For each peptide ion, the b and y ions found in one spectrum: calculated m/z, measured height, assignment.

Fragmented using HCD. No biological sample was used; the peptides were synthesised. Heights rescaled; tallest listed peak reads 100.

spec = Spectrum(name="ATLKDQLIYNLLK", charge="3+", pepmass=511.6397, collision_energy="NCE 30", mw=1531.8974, ions=[(147.113,10,"y(1)"),(173.092,12,"b(2)"),(187.144,5,"y(3)^2+"),(260.197,12,"y(2)"),(373.281,9,"y(3)"),(487.324,14,"y(4)"),(529.298,3,"b(5)"),(624.372,13,"y(10)^2+"),(650.387,100,"y(5)"),(657.357,48,"b(6)"),(680.914,26,"y(11)^2+"),(731.437,11,"y(12)^2+"),(763.471,38,"y(6)"),(770.441,45,"b(7)"),(876.555,7,"y(7)"),(883.525,5,"b(8)"),(1119.641,14,"y(9)")])

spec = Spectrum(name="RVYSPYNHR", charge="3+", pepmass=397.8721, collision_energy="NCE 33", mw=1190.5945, ions=[(156.593,3,"y(2)^2+"),(175.119,36,"y(1)"),(256.177,19,"b(2)"),(295.146,7,"y(4)^2+"),(312.178,18,"y(2)"),(343.672,6,"y(5)^2+"),(419.240,36,"b(3)"),(426.221,54,"y(3)"),(506.272,100,"b(4)"),(589.284,42,"y(4)"),(686.337,23,"y(5)"),(766.388,4,"b(6)"),(773.369,2,"y(6)"),(880.431,2,"b(7)")])

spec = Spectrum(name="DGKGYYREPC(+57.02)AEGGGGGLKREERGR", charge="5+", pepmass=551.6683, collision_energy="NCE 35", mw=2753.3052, ions=[(173.056,4,"b(2)"),(175.119,50,"y(1)"),(194.624,9,"y(3)^2+"),(232.140,12,"y(2)"),(259.146,64,"y(4)^2+"),(261.121,2,"b(5)^2+"),(301.151,4,"b(3)"),(358.172,8,"b(4)"),(386.555,5,"y(10)^3+"),(388.242,4,"y(3)"),(405.562,11,"y(11)^3+"),(420.704,2,"b(7)^2+"),(424.569,20,"y(12)^3+"),(443.576,45,"y(13)^3+"),(485.225,9,"b(8)^2+"),(486.590,22,"y(14)^3+"),(510.269,21,"y(15)^3+"),(550.818,2,"y(9)^2+"),(563.613,8,"y(16)^3+"),(579.329,8,"y(10)^2+"),(595.964,12,"y(17)^3+"),(607.839,10,"y(11)^2+"),(613.767,11,"b(10)^2+"),(636.350,30,"y(12)^2+"),(646.327,8,"y(5)"),(649.285,11,"b(11)^2+"),(664.861,100,"y(13)^2+"),(691.012,6,"y(19)^3+"),(729.382,36,"y(14)^2+"),(745.366,22,"y(20)^3+"),(746.683,5,"b(21)^3+"),(764.901,25,"y(15)^2+"),(844.916,5,"y(16)^2+"),(969.442,5,"b(8)")])

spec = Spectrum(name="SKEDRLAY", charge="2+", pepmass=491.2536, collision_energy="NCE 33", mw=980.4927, ions=[(182.081,34,"y(1)"),(216.134,14,"b(2)"),(253.118,3,"y(2)"),(308.656,2,"b(5)^2+"),(345.177,4,"b(3)"),(365.198,2,"b(6)^2+"),(366.202,1,"y(3)"),(400.717,7,"b(7)^2+"),(447.738,15,"y(7)^2+"),(522.303,9,"y(4)"),(616.305,3,"b(5)"),(637.330,24,"y(5)"),(729.389,3,"b(6)"),(766.373,100,"y(6)"),(800.426,9,"b(7)"),(894.468,1,"y(7)")])

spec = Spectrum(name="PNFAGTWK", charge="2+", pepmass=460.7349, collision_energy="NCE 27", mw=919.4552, ions=[(147.113,23,"y(1)"),(212.103,86,"b(2)"),(333.192,24,"y(2)"),(359.171,22,"b(3)"),(430.208,7,"b(4)"),(434.240,8,"y(3)"),(487.230,2,"b(5)"),(491.261,46,"y(4)"),(562.298,50,"y(5)"),(588.278,4,"b(6)"),(709.367,95,"y(6)"),(774.357,2,"b(7)"),(823.410,100,"y(7)")])

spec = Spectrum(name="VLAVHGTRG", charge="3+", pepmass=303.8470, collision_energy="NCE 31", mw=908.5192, ions=[(213.160,1,"b(2)"),(264.138,100,"y(5)^2+"),(313.672,11,"y(6)^2+"),(333.188,4,"y(3)"),(349.191,10,"y(7)^2+"),(390.210,64,"y(4)"),(405.733,3,"y(8)^2+"),(527.268,45,"y(5)"),(626.337,12,"y(6)"),(697.374,6,"y(7)")])

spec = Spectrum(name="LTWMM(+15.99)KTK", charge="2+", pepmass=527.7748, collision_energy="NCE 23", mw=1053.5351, ions=[(147.113,9,"y(1)"),(215.139,39,"b(2)"),(248.160,9,"y(2)"),(376.255,3,"y(3)"),(401.218,5,"b(3)"),(420.709,100,"y(6)^2+"),(471.233,54,"y(7)^2+"),(523.291,13,"y(4)"),(532.259,2,"b(4)"),(654.331,28,"y(5)"),(679.294,3,"b(5)"),(807.389,5,"b(6)"),(840.411,77,"y(6)"),(908.437,10,"b(7)"),(941.458,14,"y(7)")])

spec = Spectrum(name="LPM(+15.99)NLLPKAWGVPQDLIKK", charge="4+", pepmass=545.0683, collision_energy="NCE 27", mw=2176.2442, ions=[(147.113,9,"y(1)"),(211.144,5,"b(2)"),(251.192,4,"y(4)^2+"),(275.208,7,"y(2)"),(308.705,2,"y(5)^2+"),(358.180,14,"b(3)"),(388.292,7,"y(3)"),(395.233,3,"y(10)^3+"),(418.912,1,"y(11)^3+"),(421.261,100,"y(7)^2+"),(462.273,6,"b(8)^2+"),(470.795,5,"y(8)^2+"),(497.791,3,"b(9)^2+"),(499.306,25,"y(9)^2+"),(501.376,7,"y(4)"),(590.831,5,"b(10)^2+"),(592.345,55,"y(10)^2+"),(616.403,19,"y(5)"),(619.342,5,"b(11)^2+"),(627.864,49,"y(11)^2+"),(668.876,7,"b(12)^2+"),(688.727,17,"y(18)^3+"),(717.402,4,"b(13)^2+"),(744.461,7,"y(6)"),(838.945,3,"b(15)^2+"),(841.514,76,"y(7)"),(923.538,3,"b(8)"),(994.575,3,"b(9)"),(997.604,9,"y(9)"),(1183.683,3,"y(10)")])

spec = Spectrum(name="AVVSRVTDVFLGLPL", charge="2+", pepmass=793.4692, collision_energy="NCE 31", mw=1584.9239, ions=[(171.113,1,"b(2)"),(229.155,100,"y(2)"),(342.239,2,"y(3)"),(464.267,3,"b(9)^2+"),(537.801,3,"b(10)^2+"),(622.854,2,"b(12)^2+"),(828.457,7,"b(8)"),(927.526,8,"b(9)"),(1074.594,7,"b(10)"),(1187.678,4,"b(11)"),(1244.700,14,"b(12)"),(1357.784,29,"b(13)")])